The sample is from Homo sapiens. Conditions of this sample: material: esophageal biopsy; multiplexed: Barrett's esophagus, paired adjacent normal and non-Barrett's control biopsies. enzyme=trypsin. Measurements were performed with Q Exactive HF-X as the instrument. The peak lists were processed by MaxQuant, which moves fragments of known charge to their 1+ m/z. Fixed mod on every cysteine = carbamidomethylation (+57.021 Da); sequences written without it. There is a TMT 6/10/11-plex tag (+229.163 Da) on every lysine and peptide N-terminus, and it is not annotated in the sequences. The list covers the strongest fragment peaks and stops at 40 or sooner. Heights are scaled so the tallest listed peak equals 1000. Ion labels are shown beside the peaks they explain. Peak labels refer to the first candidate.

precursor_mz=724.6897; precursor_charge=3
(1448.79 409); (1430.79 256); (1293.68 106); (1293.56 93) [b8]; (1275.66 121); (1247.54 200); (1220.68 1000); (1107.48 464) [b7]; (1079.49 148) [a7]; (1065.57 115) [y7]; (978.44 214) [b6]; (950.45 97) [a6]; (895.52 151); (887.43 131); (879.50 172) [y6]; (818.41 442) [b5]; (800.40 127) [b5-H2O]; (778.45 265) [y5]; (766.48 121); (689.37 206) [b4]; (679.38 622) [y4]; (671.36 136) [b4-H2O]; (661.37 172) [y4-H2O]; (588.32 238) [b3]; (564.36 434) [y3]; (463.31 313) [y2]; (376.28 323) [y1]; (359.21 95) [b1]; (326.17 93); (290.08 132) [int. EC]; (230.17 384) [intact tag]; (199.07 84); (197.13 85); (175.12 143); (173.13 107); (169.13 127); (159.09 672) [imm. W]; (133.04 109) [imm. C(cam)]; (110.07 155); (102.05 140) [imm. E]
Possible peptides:
1) ETQTECEWTVDTSK - 99%
Formula: C86[13C]8H148N20[15N]2O34S; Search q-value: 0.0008; From protein: Desmoplakin (DSP, P15924); Protein's organism: Homo sapiens; Measured neutral mass: 2171.047 Da; Residues whose order the peaks leave open: T2-Q3